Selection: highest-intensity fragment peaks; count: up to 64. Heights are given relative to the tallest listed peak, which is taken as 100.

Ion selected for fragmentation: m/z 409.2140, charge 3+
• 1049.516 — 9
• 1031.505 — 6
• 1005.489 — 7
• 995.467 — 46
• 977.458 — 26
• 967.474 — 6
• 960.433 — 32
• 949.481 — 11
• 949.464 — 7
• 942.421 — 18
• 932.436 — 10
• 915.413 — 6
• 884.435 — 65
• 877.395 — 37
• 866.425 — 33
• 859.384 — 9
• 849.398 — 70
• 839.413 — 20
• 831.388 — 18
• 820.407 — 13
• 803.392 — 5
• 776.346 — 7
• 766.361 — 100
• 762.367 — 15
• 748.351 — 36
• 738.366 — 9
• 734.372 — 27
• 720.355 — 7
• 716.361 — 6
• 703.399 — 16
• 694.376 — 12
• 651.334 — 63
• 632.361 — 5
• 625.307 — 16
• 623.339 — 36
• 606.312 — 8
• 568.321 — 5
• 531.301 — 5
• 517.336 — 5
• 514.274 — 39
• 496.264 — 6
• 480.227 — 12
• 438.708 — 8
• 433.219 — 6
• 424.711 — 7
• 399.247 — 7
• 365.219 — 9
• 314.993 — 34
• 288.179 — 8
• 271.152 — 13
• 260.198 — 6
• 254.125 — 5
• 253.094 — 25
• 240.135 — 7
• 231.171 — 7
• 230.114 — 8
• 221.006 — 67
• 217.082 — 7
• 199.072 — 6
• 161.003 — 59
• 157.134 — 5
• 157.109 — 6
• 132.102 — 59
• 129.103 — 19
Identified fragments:
132.10 → y1
231.17 → y2
271.15 → b2
399.25 → b3
514.27 → b4
651.33 → b5
766.36 → b6
995.47 → b8
254.13 → b2-NH3
496.26 → b4-H2O
748.35 → b6-H2O
849.40 → b7-H2O
977.46 → b8-H2O
623.34 → a5
738.37 → a6
967.47 → a8
Putative peptide: RNKDHDTQVL
Match probability: 99%
Theoretical neutral mass: 1224.6211 Da; Precursor error: -0.8 ppm; Share of listed intensity explained: 42%; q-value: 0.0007; Source protein: L-type lectin-like domain-containing protein (ile-2, Q22170); Protein's organism: Caenorhabditis elegans; Measured neutral mass: 1224.620 Da; Order not shown by the fragments: R1-N2, T7-Q8

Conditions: Species sampled: Caenorhabditis elegans. Protein digestion was performed with chymotrypsin.